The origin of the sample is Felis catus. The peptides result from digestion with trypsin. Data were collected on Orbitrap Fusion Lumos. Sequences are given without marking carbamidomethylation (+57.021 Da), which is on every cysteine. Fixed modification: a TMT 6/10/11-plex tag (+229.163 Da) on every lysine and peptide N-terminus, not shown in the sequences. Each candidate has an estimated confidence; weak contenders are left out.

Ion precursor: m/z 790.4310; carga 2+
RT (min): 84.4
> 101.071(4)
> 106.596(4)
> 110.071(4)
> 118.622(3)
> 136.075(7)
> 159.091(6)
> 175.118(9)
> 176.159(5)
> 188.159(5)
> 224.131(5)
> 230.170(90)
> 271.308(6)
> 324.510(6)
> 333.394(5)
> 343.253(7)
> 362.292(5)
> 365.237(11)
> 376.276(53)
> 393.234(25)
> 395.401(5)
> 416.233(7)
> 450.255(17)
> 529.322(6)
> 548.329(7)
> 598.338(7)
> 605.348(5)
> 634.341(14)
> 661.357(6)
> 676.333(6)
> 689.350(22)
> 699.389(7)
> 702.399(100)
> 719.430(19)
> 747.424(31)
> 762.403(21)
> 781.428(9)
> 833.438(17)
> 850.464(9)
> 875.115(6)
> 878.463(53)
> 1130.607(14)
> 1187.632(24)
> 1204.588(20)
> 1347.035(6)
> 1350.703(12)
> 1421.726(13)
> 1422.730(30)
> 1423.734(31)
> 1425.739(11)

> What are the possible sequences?
YGPSLMPGGDK (almost certain, 99%)

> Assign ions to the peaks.
702.40 = y5, 230.17 = intact tag, 376.28 = y1, 878.46 = b6, 747.42 = b5, 393.23 = b1, 1187.63 = y10, 1204.59 = b10, 719.43 = a5, 450.26 = b2, 833.44 = y6, 1130.61 = y9, 634.34 = b4, 365.24 = a1, 781.43 = p-H2O++, 850.46 = a6, 136.08 = immonium Y, 548.33 = y3, 605.35 = y4

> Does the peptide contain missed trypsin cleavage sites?
None were missed.

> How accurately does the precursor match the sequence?
We calculate m/z 790.4314, so the error is -0.5 ppm.